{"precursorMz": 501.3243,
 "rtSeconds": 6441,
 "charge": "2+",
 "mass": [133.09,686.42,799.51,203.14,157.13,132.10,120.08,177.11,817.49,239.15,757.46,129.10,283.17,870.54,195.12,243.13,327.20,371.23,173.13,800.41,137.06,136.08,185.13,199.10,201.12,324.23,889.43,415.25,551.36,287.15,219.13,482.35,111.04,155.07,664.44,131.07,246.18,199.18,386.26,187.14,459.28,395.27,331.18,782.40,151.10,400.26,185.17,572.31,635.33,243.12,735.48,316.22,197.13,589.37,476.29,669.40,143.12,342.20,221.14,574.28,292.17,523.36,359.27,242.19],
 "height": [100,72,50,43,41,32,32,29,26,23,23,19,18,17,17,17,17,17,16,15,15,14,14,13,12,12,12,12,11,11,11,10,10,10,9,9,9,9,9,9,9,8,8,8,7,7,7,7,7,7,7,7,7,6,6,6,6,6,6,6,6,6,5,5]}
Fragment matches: y1 at 132.10, y2 at 203.14, y3 at 316.22, b2 at 185.13, b5 at 523.36, b6 at 686.42, b7 at 799.51, b7(2+) at 400.26, b8 at 870.54, b6-NH3 at 669.40, a2 at 157.13, immonium Y at 136.08
Assignment: LAIKPYLAL
Estimated probability: 65%
Competing matches: LAPLKYLAL, probability 20%; KFLSPLLAL, probability 5%
More than one sequence is compatible with the scan.
Measured neutral mass: 1000.634 Da

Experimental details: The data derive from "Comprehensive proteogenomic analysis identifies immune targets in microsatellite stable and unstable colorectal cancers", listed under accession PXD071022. Source organism: Homo sapiens. The samples were not digested with a protease. Spectrometer: Orbitrap Ascend.